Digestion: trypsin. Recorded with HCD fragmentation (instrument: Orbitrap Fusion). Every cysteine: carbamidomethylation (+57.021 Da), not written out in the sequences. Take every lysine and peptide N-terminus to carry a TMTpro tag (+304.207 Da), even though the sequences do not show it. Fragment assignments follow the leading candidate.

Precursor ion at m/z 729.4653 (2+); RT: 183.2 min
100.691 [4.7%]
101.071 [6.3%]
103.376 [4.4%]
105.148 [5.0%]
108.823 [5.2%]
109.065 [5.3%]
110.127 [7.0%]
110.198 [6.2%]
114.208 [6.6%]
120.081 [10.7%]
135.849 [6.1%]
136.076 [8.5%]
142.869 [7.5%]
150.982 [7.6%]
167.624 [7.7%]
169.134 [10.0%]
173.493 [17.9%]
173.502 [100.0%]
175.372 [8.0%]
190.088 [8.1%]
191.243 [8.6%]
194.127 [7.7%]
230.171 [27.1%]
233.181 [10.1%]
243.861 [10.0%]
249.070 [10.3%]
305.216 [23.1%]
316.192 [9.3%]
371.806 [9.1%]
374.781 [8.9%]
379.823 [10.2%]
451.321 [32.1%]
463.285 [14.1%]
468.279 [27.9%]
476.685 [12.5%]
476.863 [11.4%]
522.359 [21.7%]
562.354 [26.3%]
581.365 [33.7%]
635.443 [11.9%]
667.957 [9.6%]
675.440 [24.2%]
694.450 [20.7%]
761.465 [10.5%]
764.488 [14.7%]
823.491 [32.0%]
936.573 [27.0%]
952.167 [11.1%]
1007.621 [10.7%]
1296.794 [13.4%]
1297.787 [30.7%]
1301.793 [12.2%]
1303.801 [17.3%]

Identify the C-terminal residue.
Lysine, written K.

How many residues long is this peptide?
Length: 7 residues.

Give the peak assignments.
{"immonium Y": 136.076, "whole tag": 305.216, "y1": 451.321, "b1": 468.279, "y2": 522.359, "b2": 581.365, "y3": 635.443, "b3": 694.450, "y4": 764.488, "b4": 823.491, "b5": 936.573, "b6": 1007.621}

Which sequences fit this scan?
YLIEIAK (0.99)

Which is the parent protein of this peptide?
IST1 homolog (Ist1, Q9CX00), residues 165 to 171.

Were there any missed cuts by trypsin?
None.

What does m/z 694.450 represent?
What appears at m/z 694.450 is b3, namely the first 3 residues (YLI), charge 1+.

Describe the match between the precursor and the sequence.
Using the theoretical m/z of 729.4648, one obtains an error of +0.7 ppm.